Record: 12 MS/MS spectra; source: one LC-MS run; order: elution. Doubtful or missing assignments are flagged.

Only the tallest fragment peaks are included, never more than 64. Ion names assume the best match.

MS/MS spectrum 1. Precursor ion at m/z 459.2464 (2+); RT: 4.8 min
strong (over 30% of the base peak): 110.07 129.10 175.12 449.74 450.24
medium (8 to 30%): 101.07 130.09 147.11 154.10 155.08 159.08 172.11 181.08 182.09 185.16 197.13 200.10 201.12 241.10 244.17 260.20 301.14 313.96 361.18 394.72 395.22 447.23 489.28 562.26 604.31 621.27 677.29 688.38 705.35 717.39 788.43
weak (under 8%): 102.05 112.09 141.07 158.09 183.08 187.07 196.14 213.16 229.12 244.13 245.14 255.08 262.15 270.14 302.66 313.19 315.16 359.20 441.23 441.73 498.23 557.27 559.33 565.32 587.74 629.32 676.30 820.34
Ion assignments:
m/z 175.12: y1 +R
m/z 361.18: y3 +GE
m/z 489.28: y4 +K
m/z 245.14: y4++
m/z 604.31: y5 +D
m/z 302.66: y5++
m/z 717.39: y6 +L
m/z 359.20: y6++
m/z 788.43: y7 +A
m/z 394.72: y7++
m/z 200.10: b2 +QA
m/z 313.19: b3 +L
m/z 158.09: y1-NH3
m/z 182.09: b2-H2O
m/z 183.08: b2-NH3
m/z 270.14: b5-NH3++
m/z 101.07: a1
m/z 172.11: a2
m/z 449.74: parent-H2O++
m/z 450.24: parent-NH3++
m/z 159.08: GE-CO internal
m/z 187.07: GE internal
m/z 201.12: LD-CO internal
m/z 229.12: LD internal
m/z 244.13: DK internal
m/z 315.16: KGE internal
m/z 102.05: Imm-E
m/z 112.09: Imm-R-NH3
m/z 395.22: y7++ isotope
Match: QALDKGER picked at isotope +1 - 0.99
Share of listed intensity explained: 57%

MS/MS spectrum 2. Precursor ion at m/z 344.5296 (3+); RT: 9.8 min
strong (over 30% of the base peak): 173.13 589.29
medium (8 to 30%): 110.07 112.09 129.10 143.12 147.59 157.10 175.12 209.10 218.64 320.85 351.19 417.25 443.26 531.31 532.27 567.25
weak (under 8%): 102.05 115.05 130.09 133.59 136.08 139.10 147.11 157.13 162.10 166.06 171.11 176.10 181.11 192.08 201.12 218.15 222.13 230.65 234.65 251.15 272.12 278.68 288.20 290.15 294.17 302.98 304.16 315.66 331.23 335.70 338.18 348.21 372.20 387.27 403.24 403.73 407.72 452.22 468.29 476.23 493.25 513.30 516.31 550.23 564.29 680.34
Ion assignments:
m/z 147.11: y1 +K
m/z 218.15: y2 +A
m/z 331.23: y3 +L
m/z 468.29: y4 +H
m/z 234.65: y4++
m/z 348.21: y7++ +GGL
m/z 320.85: y9+++ +HQ
m/z 209.10: b2 +AH
m/z 564.29: b6
m/z 407.72: b8++ +HL
m/z 129.10: y1-H2O
m/z 130.09: y1-NH3
m/z 201.12: y2-NH3
m/z 403.73: y8-NH3++
m/z 181.11: a2
m/z 110.07: Imm-H
Match: AHQGGLHLAK - 0.90
Share of listed intensity explained: 18%

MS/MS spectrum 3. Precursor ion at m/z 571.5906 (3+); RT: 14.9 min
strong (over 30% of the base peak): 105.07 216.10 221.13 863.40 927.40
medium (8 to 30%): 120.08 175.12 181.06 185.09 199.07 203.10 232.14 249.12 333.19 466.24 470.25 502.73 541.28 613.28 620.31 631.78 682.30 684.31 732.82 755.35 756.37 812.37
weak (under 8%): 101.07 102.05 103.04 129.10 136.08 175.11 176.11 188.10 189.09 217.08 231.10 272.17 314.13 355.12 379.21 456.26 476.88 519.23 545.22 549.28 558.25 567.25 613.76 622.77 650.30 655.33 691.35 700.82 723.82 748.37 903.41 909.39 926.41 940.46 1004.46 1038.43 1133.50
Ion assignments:
m/z 175.12: y1 +R
m/z 333.19: y3 +SA
m/z 470.25: y4 +H
m/z 541.28: y5 +A
m/z 655.33: y6 +N
m/z 756.37: y7 +T
m/z 903.41: y8 +M(+15.99)
m/z 1004.46: y9 +T
m/z 502.73: y9++
m/z 1133.50: y10 +E
m/z 567.25: y10++
m/z 631.78: y11++ +Q(+0.98)
m/z 682.30: y12++ +T
m/z 732.82: y13++ +T
m/z 249.12: b2 +TF
m/z 940.46: y9-CH4SO
m/z 558.25: y10-H2O++
m/z 622.77: y11-H2O++
m/z 650.30: y12-CH4SO++
m/z 700.82: y13-CH4SO++
m/z 723.82: y13-H2O++
m/z 221.13: a2
m/z 102.05: Imm-E
m/z 120.08: Imm-F
Match: TFTTQ(+0.98)ETM(+15.99)TNAHSAR - 0.99
Share of listed intensity explained: 38%

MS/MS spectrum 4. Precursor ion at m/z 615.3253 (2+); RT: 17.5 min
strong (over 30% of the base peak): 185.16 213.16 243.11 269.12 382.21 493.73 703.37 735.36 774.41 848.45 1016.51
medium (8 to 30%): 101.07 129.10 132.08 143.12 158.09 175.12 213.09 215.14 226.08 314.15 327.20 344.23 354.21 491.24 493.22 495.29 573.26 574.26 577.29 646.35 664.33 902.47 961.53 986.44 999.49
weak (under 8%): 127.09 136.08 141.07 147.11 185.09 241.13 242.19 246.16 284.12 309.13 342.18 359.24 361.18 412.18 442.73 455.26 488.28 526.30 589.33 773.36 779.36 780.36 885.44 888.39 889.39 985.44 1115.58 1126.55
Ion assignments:
m/z 147.11: y1 +K
m/z 577.29: y6
m/z 664.33: y7 +S
m/z 735.36: y8 +A
m/z 848.45: y9 +L
m/z 961.53: y10 +L
m/z 141.07: b2 +(+26.02)-GG
m/z 269.12: b3 +Q
m/z 382.21: b4 +L
m/z 495.29: b5 +L
m/z 129.10: y1-H2O
m/z 241.13: a3
m/z 354.21: a4
m/z 101.07: Imm-Q
Match: (+26.02)-GGQLLASGSSAQK - 0.85
Share of listed intensity explained: 28%

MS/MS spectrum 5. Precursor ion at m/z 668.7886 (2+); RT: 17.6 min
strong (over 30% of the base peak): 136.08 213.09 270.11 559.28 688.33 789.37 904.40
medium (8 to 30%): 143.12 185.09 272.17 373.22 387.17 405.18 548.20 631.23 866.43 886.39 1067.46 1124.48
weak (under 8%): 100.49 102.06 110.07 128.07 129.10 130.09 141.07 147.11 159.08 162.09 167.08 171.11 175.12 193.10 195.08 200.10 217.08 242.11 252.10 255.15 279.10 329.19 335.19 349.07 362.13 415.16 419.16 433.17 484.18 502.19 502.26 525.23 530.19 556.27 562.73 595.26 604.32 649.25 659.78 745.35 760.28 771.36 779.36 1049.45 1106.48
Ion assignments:
m/z 175.12: y1 +R
m/z 272.17: y2 +P
m/z 373.22: y3 +T
m/z 502.26: y4 +E
m/z 559.28: y5 +G
m/z 688.33: y6 +E
m/z 789.37: y7 +T
m/z 904.40: y8 +D
m/z 1067.46: y9 +Y
m/z 1124.48: y10 +G
m/z 213.09: b2 +(+26.02)-EG
m/z 270.11: b3 +G
m/z 433.17: b4 +Y
m/z 548.20: b5 +D
m/z 649.25: b6 +T
m/z 255.15: y2-NH3
m/z 771.36: y7-H2O
m/z 886.39: y8-H2O
m/z 1049.45: y9-H2O
m/z 525.23: y9-H2O++
m/z 1106.48: y10-H2O
m/z 195.08: b2-H2O
m/z 252.10: b3-H2O
m/z 415.16: b4-H2O
m/z 530.19: b5-H2O
m/z 631.23: b6-H2O
m/z 760.28: b7-H2O
m/z 128.07: a1
m/z 185.09: a2
m/z 242.11: a3
m/z 405.18: a4
m/z 659.78: parent-H2O++
m/z 217.08: DT internal
m/z 279.10: YD internal
m/z 102.06: Imm-E
m/z 136.08: Imm-Y
Match: (+26.02)-EGGYDTEGETPR - 0.85
Share of listed intensity explained: 85%

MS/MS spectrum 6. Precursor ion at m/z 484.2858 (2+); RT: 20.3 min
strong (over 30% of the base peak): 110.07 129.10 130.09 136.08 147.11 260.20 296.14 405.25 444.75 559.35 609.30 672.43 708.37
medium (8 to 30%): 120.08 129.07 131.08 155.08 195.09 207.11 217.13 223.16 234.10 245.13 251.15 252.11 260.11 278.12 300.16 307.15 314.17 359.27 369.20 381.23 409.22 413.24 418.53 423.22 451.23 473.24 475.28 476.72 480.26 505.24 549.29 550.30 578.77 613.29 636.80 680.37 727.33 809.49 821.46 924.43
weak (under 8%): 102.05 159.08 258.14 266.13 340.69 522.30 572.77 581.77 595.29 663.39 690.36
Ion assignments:
m/z 147.11: y1 +K
m/z 260.20: y2 +L
m/z 359.27: y3 +V
m/z 559.35: y5 +AE
m/z 672.43: y6 +I
m/z 809.49: y7 +H
m/z 405.25: y7++
m/z 159.08: b2 +GT
m/z 296.14: b3 +H
m/z 409.22: b4 +I
m/z 480.26: b5 +A
m/z 609.30: b6 +E
m/z 708.37: b7 +V
m/z 821.46: b8 +L
m/z 129.10: y1-H2O
m/z 130.09: y1-NH3
m/z 278.12: b3-H2O
m/z 690.36: b7-H2O
m/z 131.08: a2
m/z 381.23: a4
m/z 680.37: a7
m/z 475.28: parent-H2O++
m/z 223.16: HI-CO internal
m/z 251.15: HI internal
m/z 300.16: AEV internal
m/z 314.17: IAE internal
m/z 413.24: IAEV internal
m/z 451.23: HIAE internal
m/z 102.05: Imm-E
m/z 110.07: Imm-H
Match: GTHIAEVLK - 0.90
Share of listed intensity explained: 62%

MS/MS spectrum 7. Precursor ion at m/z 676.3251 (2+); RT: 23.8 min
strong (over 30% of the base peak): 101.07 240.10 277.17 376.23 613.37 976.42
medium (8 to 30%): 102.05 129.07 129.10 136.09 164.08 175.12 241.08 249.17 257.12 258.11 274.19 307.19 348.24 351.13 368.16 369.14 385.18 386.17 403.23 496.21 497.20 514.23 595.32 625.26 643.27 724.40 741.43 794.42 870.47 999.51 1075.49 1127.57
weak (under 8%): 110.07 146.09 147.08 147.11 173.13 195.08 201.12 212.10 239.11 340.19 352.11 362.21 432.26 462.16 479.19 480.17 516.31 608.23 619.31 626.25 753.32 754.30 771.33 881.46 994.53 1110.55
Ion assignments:
m/z 147.11: y1 +K
m/z 976.42: y9
m/z 1075.49: y10 +V
m/z 164.08: b1 +(+26.02)-H
m/z 277.17: b2 +L
m/z 376.23: b3 +V
m/z 129.10: y1-H2O
m/z 136.09: a1
m/z 249.17: a2
m/z 348.24: a3
m/z 102.05: Imm-E
m/z 110.07: Imm-H
Match: (+26.02)-HLVPAEDENSSK - 0.35

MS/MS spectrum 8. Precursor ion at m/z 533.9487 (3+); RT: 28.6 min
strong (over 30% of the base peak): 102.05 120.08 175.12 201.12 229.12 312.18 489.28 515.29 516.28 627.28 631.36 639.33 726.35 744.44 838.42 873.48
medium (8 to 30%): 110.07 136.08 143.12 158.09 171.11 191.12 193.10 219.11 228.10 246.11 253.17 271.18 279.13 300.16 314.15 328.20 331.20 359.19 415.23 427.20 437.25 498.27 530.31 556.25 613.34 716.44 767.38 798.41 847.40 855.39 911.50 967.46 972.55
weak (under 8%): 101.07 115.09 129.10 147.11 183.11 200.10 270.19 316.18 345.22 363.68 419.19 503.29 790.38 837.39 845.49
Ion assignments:
m/z 175.12: y1 +R
m/z 312.18: y2 +H
m/z 427.20: y3 +D
m/z 556.25: y4 +E
m/z 627.28: y5 +A
m/z 314.15: y5++
m/z 726.35: y6 +V
m/z 363.68: y6++
m/z 855.39: y7 +E
m/z 270.19: b2 +IR
m/z 530.31: b4 +PY
m/z 631.36: b5 +T
m/z 316.18: b5++
m/z 744.44: b6 +L
m/z 873.48: b7 +E
m/z 437.25: b7++
m/z 972.55: b8 +V
m/z 158.09: y1-NH3
m/z 837.39: y7-H2O
m/z 419.19: y7-H2O++
m/z 253.17: b2-NH3
m/z 613.34: b5-H2O
m/z 716.44: a6
m/z 845.49: a7
m/z 143.12: VA-CO internal
m/z 171.11: VA internal
m/z 201.12: EV-CO internal
m/z 229.12: EV internal
m/z 300.16: EVA internal
m/z 102.05: Imm-E
m/z 110.07: Imm-H
m/z 136.08: Imm-Y
Match: IRPYTLEVAEDHR picked at isotope +1 - 0.99
Share of listed intensity explained: 58%

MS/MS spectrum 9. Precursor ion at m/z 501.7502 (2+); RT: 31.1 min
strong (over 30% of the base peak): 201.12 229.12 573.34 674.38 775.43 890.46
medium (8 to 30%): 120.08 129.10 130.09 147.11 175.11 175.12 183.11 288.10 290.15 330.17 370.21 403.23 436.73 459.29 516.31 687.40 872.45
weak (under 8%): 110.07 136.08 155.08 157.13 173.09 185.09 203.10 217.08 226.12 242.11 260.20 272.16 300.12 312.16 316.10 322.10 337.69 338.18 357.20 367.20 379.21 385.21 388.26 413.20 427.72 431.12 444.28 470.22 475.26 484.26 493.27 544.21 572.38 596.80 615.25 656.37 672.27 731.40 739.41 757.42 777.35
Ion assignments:
m/z 147.11: y1 +K
m/z 260.20: y2 +I
m/z 388.26: y4 +GA
m/z 459.29: y5 +A
m/z 572.38: y6 +L
m/z 687.40: y7 +D
m/z 316.10: b2 +(+26.02)-EC(+57.02)
m/z 431.12: b3 +D
m/z 544.21: b4 +L
m/z 615.25: b5 +A
m/z 672.27: b6 +G
m/z 129.10: y1-H2O
m/z 130.09: y1-NH3
m/z 288.10: a2
Match: (+26.02)-EC(+57.02)DLAGAIK - 0.40

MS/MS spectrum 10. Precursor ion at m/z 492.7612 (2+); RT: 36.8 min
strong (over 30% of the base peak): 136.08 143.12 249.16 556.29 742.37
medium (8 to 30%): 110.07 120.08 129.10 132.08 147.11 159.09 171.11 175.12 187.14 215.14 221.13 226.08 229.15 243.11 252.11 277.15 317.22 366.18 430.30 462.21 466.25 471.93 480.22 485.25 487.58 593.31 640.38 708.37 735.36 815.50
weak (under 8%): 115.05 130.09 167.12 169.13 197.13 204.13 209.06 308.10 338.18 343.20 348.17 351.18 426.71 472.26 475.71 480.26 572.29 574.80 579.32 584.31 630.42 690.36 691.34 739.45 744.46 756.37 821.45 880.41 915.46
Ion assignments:
m/z 229.15: y2 +PL
m/z 343.20: y3 +N
m/z 480.26: y4 +H
m/z 579.32: y5 +V
m/z 708.37: y6 +E
m/z 821.45: y7 +I
m/z 277.15: b2 +YI
m/z 756.37: b6
m/z 690.36: y6-H2O
m/z 691.34: y6-NH3
m/z 249.16: a2
m/z 348.17: EVH-H2O internal
m/z 351.18: VHN internal
m/z 366.18: EVH internal
m/z 480.22: EVHN internal
m/z 110.07: Imm-H
m/z 136.08: Imm-Y
Match: YIEVHNPL - 0.95
Share of listed intensity explained: 37%

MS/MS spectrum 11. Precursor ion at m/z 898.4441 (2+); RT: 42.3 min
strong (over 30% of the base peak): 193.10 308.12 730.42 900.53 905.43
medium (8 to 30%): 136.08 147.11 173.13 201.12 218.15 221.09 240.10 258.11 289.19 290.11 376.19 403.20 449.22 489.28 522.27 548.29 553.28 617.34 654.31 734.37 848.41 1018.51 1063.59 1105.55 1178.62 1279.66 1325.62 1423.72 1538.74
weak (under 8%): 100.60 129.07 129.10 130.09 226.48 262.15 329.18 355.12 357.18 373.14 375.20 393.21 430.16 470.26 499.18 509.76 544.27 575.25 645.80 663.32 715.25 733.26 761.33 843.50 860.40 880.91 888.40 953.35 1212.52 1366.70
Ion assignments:
m/z 522.27: y4
m/z 1212.52: y10
m/z 258.11: b3 +AAD
m/z 357.18: b4 +V
m/z 470.26: b5 +I
m/z 240.10: b3-H2O
m/z 329.18: a4
m/z 136.08: Imm-Y
Match: AADVILDEM(+15.99)LADPSYR picked at isotope +1 - 0.40

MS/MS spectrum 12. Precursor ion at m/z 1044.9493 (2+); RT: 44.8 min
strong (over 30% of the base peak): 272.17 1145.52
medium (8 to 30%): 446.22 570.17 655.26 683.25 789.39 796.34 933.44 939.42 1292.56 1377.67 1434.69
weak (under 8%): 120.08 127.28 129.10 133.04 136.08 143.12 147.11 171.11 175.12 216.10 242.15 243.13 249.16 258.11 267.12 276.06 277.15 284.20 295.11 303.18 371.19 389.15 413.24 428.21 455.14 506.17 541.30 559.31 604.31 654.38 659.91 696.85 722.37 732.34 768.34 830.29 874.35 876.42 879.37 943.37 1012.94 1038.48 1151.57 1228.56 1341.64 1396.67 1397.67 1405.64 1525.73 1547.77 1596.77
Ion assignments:
m/z 175.12: y1 +R
m/z 272.17: y2 +P
m/z 1292.56: y12
m/z 1405.64: y13 +L
m/z 295.11: b2 +M(+15.99)F
m/z 455.14: b3 +C(+57.02)
m/z 570.17: b4 +D
m/z 683.25: b5 +I
m/z 796.34: b6 +L
m/z 506.17: b4-CH4SO
m/z 732.34: b6-CH4SO
m/z 267.12: a2
m/z 655.26: a5
m/z 768.34: a6
m/z 389.15: C(+57.02)DI internal
m/z 120.08: Imm-F
m/z 133.04: Imm-C(cam)
m/z 136.08: Imm-Y
Match: M(+15.99)FC(+57.02)DILMPDGSPSYADPR picked at isotope +1 - 0.80

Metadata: The peptides come from proteins digested with trypsin. Fragmentation: HCD; instrument: Orbitrap Exploris 480.